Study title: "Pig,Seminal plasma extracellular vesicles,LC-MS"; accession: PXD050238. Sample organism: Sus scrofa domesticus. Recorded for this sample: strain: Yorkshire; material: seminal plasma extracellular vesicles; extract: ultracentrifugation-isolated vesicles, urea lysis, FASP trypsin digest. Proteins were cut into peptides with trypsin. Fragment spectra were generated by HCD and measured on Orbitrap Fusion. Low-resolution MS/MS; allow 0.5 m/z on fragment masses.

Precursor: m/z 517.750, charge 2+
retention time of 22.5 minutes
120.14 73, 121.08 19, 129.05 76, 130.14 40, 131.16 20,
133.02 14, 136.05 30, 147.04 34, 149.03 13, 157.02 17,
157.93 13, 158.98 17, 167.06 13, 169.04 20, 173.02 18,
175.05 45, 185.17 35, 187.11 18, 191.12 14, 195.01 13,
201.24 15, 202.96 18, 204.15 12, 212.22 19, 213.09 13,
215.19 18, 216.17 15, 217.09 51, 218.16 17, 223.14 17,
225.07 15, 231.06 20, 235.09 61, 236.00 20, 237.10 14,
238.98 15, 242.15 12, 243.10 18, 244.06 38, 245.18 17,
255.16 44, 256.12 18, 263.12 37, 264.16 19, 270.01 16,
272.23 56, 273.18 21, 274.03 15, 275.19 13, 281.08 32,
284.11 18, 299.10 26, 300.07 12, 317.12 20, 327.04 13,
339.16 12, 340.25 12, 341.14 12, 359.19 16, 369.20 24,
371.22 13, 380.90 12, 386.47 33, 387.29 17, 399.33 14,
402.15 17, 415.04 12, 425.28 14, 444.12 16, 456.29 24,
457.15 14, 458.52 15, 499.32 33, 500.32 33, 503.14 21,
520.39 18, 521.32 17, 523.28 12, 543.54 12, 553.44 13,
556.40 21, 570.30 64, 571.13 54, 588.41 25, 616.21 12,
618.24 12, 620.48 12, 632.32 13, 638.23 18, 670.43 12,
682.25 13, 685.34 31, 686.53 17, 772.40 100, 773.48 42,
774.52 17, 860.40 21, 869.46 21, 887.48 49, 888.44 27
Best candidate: FDSDALNPR (confidence 0.95)
Theoretical neutral mass: 1033.4829 Da; Matched intensity: 27%; Backbone bonds with an ion: 7 of 8; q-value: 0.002; Neutral mass: 1033.485 Da; Order not fixed by the main ion series: L6-N7
What each peak is: 175.05 is y1, 235.09 is a2, 263.12 is b2, 272.23 is y2, 369.20 is y3-NH3, 499.32 is y4, 570.30 is y5, 685.34 is y6, 686.53 is y6 iso1, 772.40 is y7, 773.48 is y7 iso1, 860.40 is b8, 869.46 is y8-H2O, 887.48 is y8, 888.44 is y8 iso1